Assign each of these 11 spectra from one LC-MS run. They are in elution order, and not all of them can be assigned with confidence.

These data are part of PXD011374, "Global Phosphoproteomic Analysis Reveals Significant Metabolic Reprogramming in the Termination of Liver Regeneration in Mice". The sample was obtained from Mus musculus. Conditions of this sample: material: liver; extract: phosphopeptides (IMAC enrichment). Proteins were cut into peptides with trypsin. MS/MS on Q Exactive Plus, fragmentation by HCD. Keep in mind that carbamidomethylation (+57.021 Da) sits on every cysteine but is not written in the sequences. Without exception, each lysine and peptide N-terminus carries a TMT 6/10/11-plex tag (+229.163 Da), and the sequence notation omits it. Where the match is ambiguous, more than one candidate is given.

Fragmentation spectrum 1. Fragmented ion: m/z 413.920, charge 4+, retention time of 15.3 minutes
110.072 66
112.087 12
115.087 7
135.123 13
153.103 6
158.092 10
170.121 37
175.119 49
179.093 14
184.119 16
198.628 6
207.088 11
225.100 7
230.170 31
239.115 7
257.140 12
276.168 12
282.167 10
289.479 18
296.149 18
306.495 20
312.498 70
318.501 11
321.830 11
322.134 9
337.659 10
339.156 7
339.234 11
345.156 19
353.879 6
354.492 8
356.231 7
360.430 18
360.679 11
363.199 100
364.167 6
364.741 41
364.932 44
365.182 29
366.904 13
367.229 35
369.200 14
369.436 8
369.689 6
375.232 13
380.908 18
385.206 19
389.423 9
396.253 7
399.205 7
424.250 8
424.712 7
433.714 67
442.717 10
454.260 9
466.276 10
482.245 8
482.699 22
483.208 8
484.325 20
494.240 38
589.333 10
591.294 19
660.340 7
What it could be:
1) HSHS[Phospho]HS[Phospho]PMSTR	probable, 90%
2) HS[Phospho]HSHS[Phospho]PMSTR	outside chance, 5%
The peaks do not settle the modification site.
Chemical formula: C58[13C]4H100N21[15N]O25P2S | Stretches of unproven order: H3-S6
Ions assigned under the best match: 110.07 (Imm-H); 112.09 (Imm-R-NH3); 158.09 (y1-NH3); 175.12 (y1); 184.12 (b1++); 230.17 (whole tag); 276.17 (y2); 296.15 (y5++); 339.23 (a1); 363.20 (y3); 367.23 (b1); 389.42 (p-H3PO4++++); 399.21 (b5-H3PO4++); 454.26 (b2); 482.70 (b6-H3PO4++); 494.24 (y4); 591.29 (y5); 660.34 (b4-H3PO4)

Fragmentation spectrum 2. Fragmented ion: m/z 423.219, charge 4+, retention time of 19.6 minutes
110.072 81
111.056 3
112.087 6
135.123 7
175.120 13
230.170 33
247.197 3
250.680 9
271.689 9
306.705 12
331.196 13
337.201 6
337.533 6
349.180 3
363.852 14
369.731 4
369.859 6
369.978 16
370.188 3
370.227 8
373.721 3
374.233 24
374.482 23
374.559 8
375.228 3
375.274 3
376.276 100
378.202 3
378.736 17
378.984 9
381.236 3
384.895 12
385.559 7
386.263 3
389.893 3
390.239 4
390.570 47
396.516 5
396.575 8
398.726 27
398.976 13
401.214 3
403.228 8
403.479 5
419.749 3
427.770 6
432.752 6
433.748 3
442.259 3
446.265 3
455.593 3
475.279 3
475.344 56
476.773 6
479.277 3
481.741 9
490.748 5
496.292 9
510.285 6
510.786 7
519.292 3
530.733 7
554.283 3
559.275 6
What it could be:
1) RRS[Phospho]S[Phospho]TTHVK	uncertain, 45%
2) RRS[Phospho]ST[Phospho]THVK	outside chance, 15%
3) RRSS[Phospho]T[Phospho]THVK	outside chance, 10%
4) RRS[Phospho]STT[Phospho]HVK	outside chance, 10%
5) another sequence or form	outside chance, 20%
The peaks do not settle the modification site.
Ions assigned under the best match: 110.07 (Imm-H); 112.09 (Imm-R-NH3); 230.17 (whole tag); 271.69 (b2++); 306.71 (y3++); 376.28 (y1); 398.73 (p-H3PO4++++); 398.98 (p-H3PO4++++ M+1); 442.26 (y6-H3PO4++); 475.34 (y2); 490.75 (b6-H3PO4++); 530.73 (b6-H2O++); 559.28 (b7-H3PO4++)

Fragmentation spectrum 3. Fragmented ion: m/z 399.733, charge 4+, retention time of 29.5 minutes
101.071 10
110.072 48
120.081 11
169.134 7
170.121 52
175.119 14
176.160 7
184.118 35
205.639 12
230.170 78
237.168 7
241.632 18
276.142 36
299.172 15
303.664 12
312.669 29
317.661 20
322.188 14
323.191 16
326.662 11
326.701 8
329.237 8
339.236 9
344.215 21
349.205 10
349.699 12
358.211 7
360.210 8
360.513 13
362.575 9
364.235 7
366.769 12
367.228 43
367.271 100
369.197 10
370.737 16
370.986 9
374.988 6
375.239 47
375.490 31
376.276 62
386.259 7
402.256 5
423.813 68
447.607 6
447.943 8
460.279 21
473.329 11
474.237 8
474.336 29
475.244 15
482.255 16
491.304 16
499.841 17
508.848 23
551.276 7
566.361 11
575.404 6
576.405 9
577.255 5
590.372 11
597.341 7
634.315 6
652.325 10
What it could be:
1) HDS[Phospho]TLKK	probable, 95%
Chemical formula: C59[13C]12H122N14[15N]3O21P | Stretches of unproven order: none
Ions assigned: 110.07 (Imm-H); 184.12 (b1++); 230.17 (whole tag); 241.63 (b2++); 276.14 (b3-H3PO4++); 339.24 (a1); 367.23 (b1); 367.27 (y2++); 375.24 (p-H3PO4++++); 375.49 (p-H3PO4++++ M+1); 376.28 (y1); 423.81 (y3++); 474.34 (y4++); 482.26 (b2); 508.85 (y5-H3PO4++); 551.28 (b3-H3PO4); 566.36 (y6-H3PO4++); 652.33 (b4-H3PO4)

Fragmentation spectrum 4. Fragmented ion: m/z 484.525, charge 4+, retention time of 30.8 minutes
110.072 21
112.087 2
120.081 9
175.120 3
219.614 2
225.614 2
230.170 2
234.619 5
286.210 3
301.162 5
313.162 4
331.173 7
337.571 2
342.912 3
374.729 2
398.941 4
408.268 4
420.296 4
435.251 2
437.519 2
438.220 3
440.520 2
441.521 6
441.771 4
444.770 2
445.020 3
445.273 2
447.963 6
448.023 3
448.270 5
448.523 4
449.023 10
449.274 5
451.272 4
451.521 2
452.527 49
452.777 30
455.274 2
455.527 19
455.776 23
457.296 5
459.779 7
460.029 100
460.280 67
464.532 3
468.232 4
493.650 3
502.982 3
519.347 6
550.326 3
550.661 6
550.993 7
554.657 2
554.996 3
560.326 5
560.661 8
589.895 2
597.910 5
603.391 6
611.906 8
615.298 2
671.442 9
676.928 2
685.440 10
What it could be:
1) LKRPTPAFHS[Phospho]SR	uncertain, 55%
2) LKRPTPAFHSS[Phospho]R	outside chance, 30%
The peaks do not settle the modification site.
Ions assigned under the best match: 110.07 (Imm-H); 112.09 (Imm-R-NH3); 120.08 (Imm-F); 175.12 (y1); 230.17 (whole tag); 234.62 (y4-H3PO4++); 286.21 (b3+++); 331.17 (y3-H3PO4); 420.30 (b3-NH3++); 457.30 (b8+++); 460.03 (p-H3PO4++++); 460.28 (p-H3PO4++++ M+1); 468.23 (y4-H3PO4); 502.98 (b9+++); 519.35 (b5-NH3++); 603.39 (b7-NH3++); 611.91 (b7++); 615.30 (y5-H3PO4); 676.93 (b8-NH3++); 685.44 (b8++)

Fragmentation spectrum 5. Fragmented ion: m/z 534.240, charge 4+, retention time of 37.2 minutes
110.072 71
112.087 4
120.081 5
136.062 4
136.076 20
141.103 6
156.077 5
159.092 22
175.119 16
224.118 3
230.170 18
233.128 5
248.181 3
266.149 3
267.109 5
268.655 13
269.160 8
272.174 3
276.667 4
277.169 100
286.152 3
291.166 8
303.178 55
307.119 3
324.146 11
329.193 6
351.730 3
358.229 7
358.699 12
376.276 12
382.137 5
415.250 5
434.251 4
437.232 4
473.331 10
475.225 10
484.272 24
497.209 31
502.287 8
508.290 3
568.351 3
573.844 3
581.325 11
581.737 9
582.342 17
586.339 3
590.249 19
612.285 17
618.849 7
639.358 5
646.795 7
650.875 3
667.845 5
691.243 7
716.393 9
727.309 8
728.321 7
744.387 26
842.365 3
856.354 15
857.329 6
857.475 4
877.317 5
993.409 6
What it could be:
1) QGS[Phospho]PYIWHEDHGDQR	secure, 99%
Chemical formula: C87[13C]4H130N26[15N]O31P | Stretches of unproven order: S3-P4, G12-D13
Ions assigned: 110.07 (Imm-H); 112.09 (Imm-R-NH3); 136.08 (Imm-Y); 159.09 (Imm-W); 175.12 (y1); 230.17 (whole tag); 267.11 (HE internal); 286.15 (y2-NH3); 303.18 (y2); 324.15 (WH internal); 358.23 (b1); 382.14 (HED internal); 415.25 (b2); 437.23 (IWH internal); 475.23 (y4); 484.27 (b3-H3PO4); 497.21 (y8++); 581.33 (b4-H3PO4); 581.74 (y9-NH3++); 590.25 (y9++); 612.29 (y5); 646.80 (y10++); 727.31 (y6); 728.32 (y11++); 744.39 (b5-H3PO4); 842.37 (b5); 856.35 (y7); 857.48 (b6-H3PO4); 993.41 (y8)

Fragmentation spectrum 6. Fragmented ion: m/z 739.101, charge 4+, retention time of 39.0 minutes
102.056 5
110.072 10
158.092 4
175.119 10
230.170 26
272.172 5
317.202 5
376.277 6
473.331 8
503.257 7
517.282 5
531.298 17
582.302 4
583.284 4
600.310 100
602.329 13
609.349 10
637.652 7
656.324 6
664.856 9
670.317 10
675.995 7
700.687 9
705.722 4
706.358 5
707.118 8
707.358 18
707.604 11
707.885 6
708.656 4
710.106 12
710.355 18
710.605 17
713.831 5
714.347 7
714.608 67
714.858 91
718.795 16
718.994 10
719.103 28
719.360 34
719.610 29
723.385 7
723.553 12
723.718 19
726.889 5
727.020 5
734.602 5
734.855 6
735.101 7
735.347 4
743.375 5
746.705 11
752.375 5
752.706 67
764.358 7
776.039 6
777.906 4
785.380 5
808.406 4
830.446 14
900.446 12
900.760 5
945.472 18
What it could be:
1) SVDALDDINRPGSTESGRSS[Phospho]PPSSGR	uncertain, 45%
2) SVDALDDINRPGSTESGRS[Phospho]SPPSSGR	outside chance, 15%
3) SVDALDDINRPGSTES[Phospho]GRSSPPSSGR	outside chance, 15%
4) SVDALDDINRPGS[Phospho]TESGRSSPPSSGR	outside chance, 10%
5) another sequence or form	outside chance, 15%
The peaks do not settle the modification site.
Ions assigned under the best match: 102.06 (Imm-E); 158.09 (y1-NH3); 175.12 (y1); 230.17 (whole tag); 317.20 (b1); 503.26 (y5); 531.30 (b3); 582.30 (y6-H2O); 583.28 (y6-NH3); 600.31 (y6); 602.33 (b4); 664.86 (b10++); 670.32 (y19+++); 700.69 (b18+++); 708.66 (y20+++); 714.61 (p-H3PO4++++); 714.86 (p-H3PO4++++ M+1); 734.60 (p-H2O++++); 734.86 (p-H2O++++ M+1); 735.10 (p-H2O++++ M+2); 735.35 (p-H2O++++ M+3); 764.36 (y16-H3PO4++); 830.45 (b6); 900.45 (b15++); 945.47 (b7)

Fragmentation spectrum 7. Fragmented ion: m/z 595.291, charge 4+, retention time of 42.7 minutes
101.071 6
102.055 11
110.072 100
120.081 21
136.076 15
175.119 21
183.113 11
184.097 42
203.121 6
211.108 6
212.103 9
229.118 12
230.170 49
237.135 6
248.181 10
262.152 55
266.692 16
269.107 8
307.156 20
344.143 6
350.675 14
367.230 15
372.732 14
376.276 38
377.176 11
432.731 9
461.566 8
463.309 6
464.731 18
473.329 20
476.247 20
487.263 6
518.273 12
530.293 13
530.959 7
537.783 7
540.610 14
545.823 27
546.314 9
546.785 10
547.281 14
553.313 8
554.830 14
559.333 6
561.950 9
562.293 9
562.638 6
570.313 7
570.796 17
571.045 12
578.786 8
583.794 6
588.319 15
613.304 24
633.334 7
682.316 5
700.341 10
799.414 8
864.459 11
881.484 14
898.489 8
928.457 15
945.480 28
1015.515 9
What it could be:
1) S[Phospho]TSTPNVHMVSTTLHVDSR	outside chance, 35%
2) STST[Phospho]PNVHMVSTTLHVDSR	outside chance, 25%
3) STS[Phospho]TPNVHMVSTTLHVDSR	outside chance, 25%
4) ST[Phospho]STPNVHMVSTTLHVDSR	outside chance, 15%
The peaks do not settle the modification site.
Ions assigned under the best match: 110.07 (Imm-H); 175.12 (y1); 230.17 (whole tag); 262.15 (y2); 307.16 (y5++); 377.18 (y3); 461.57 (y12+++); 476.25 (y4); 518.27 (b8-H3PO4++); 570.80 (p-H3PO4++++); 571.05 (p-H3PO4++++ M+1); 583.79 (b9-H3PO4++); 588.32 (b4-H3PO4); 613.30 (y5); 633.33 (b10-H3PO4++); 682.32 (b10++); 799.41 (b6-H3PO4); 898.49 (b7-H3PO4); 1015.52 (y9)

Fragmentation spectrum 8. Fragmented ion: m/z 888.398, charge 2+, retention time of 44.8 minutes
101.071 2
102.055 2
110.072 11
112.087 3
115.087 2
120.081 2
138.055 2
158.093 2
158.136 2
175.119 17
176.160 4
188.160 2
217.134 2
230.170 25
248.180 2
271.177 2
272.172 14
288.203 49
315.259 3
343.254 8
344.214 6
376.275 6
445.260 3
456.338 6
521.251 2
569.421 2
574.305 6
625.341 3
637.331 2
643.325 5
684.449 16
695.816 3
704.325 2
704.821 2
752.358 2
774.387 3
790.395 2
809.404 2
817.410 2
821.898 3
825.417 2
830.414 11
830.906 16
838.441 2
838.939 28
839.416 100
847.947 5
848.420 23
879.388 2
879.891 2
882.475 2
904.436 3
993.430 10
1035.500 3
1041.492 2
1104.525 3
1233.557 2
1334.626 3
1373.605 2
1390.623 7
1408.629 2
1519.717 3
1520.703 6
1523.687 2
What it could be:
1) NTES[Phospho]FNHFSDLR	secure, 99%
Chemical formula: C71[13C]4H112N20[15N]O27P | Stretches of unproven order: F5-N6, F8-D10
Ions assigned: 102.06 (Imm-E); 110.07 (Imm-H); 112.09 (Imm-R-NH3); 120.08 (Imm-F); 158.09 (y1-NH3); 175.12 (y1); 230.17 (whole tag); 271.18 (y2-NH3); 288.20 (y2); 344.21 (b1); 445.26 (b2); 521.25 (b7-H3PO4++); 574.31 (b3); 637.33 (y5); 643.33 (b4-H3PO4); 695.82 (b10-H3PO4++); 752.36 (b11-H3PO4++); 774.39 (y6); 790.40 (b5-H3PO4); 839.42 (p-H3PO4++); 879.39 (p-H2O++); 879.89 (p-NH3++); 904.44 (b6-H3PO4); 1035.50 (y8); 1041.49 (b7-H3PO4); 1104.53 (y9-H3PO4); 1233.56 (y10-H3PO4); 1390.62 (b10-H3PO4)

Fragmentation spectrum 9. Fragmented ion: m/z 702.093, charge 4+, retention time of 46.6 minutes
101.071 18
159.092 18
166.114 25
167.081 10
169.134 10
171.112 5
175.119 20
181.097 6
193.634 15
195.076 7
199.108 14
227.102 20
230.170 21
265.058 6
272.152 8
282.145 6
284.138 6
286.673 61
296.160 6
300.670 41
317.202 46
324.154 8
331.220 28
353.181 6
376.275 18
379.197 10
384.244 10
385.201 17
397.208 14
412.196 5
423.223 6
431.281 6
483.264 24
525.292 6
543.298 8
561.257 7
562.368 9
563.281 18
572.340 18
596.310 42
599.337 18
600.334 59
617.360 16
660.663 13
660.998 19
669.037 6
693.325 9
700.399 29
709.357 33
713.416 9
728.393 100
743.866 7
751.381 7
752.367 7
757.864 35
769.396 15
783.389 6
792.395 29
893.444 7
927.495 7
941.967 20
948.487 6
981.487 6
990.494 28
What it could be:
1) SPWQPPTTPS[Phospho]PEPEPVPEPDRR	secure, 98%
Chemical formula: C119[13C]4H187N31[15N]O41P | Stretches of unproven order: P2-W3, P5-T8, P9-S10, P11-E12, P13-E14, P15-V16, P17-E18, P19-D20
Ions assigned: 101.07 (Imm-Q); 159.09 (Imm-W); 166.11 (y2++); 171.11 (PT-CO internal); 175.12 (y1); 181.10 (PT-H2O internal); 199.11 (PT internal); 227.10 (PE internal); 230.17 (whole tag); 265.06 (PS[Phospho] internal); 272.15 (y4++); 284.14 (PW internal); 296.16 (PPT internal); 317.20 (b1); 324.15 (PEP internal); 331.22 (y2); 385.20 (y6++); 397.21 (PPTT internal); 412.20 (PWQ internal); 423.22 (PEPV internal); 483.26 (y8++); 525.29 (y4-H2O); 543.30 (y4); 561.26 (y14+++); 572.34 (a3); 596.31 (y10++); 600.33 (b3); 693.33 (y18+++); 700.40 (a4); 709.36 (y12++); 728.39 (b4); 743.87 (y13-H3PO4++); 751.38 (y6-H2O); 752.37 (y6-NH3); 769.40 (y6); 792.40 (y14-H3PO4++); 893.44 (y16-H3PO4++); 941.97 (y17-H3PO4++); 948.49 (y8-NH3); 990.49 (y18-H3PO4++)

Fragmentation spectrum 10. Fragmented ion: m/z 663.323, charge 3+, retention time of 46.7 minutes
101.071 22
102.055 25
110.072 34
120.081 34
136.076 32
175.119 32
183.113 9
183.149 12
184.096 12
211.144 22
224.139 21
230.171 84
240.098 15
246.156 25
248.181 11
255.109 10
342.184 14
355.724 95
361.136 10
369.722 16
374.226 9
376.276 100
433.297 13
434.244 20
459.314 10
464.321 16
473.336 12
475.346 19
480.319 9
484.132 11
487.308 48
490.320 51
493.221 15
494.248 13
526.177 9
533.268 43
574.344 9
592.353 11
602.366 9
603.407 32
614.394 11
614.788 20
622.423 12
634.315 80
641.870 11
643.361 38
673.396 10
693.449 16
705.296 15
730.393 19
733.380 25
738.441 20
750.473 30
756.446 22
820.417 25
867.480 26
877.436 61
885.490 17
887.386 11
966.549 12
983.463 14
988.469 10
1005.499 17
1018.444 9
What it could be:
1) GSLSS[Phospho]LEQGSVTGTEAR	probable, 95%
Chemical formula: C75[13C]4H136N22[15N]O34P | Stretches of unproven order: G1-S2, S5-E7, G13-E15
Ions assigned: 101.07 (Imm-Q); 102.06 (Imm-E); 175.12 (y1); 230.17 (whole tag); 246.16 (y2); 374.23 (b2); 459.31 (a3); 487.31 (b3); 494.25 (y10-H2O++); 533.27 (y5); 574.34 (b4); 634.32 (y6); 643.36 (b5-H3PO4); 733.38 (y7); 756.45 (b6-H3PO4); 820.42 (y8); 877.44 (y9); 885.49 (b7-H3PO4); 983.46 (b7); 988.47 (y10-NH3); 1005.50 (y10)

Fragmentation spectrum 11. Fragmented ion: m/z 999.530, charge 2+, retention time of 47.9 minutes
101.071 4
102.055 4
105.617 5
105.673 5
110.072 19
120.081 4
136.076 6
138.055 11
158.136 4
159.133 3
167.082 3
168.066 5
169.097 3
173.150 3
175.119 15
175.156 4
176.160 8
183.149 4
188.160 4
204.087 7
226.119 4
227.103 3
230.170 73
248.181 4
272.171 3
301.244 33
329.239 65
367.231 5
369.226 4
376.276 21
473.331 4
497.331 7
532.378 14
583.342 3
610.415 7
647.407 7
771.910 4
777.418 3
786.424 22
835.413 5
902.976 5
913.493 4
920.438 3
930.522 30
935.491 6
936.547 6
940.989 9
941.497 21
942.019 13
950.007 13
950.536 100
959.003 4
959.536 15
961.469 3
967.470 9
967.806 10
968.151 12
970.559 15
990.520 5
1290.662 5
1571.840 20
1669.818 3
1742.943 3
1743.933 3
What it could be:
1) VPAIGSFS[Phospho]PGEDRK	probable, 85%
2) VPAIGS[Phospho]FSPGEDRK	outside chance, 15%
The peaks do not settle the modification site.
Chemical formula: C80[13C]8H143N20[15N]2O28P | Stretches of unproven order: P2-A3, G5-S8, P9-E11
Ions assigned under the best match: 102.06 (Imm-E); 120.08 (Imm-F); 169.10 (PA internal); 230.17 (whole tag); 301.24 (a1); 329.24 (b1); 376.28 (y1); 497.33 (b3); 532.38 (y2); 610.42 (b4); 647.41 (y3); 786.42 (y13-H3PO4++); 835.41 (y13++); 913.49 (y6-NH3); 930.52 (y6); 950.54 (p-H3PO4++); 970.56 (b8-H3PO4); 990.52 (p-H2O++); 1290.66 (y10-H3PO4); 1571.84 (y13-H3PO4); 1669.82 (y13)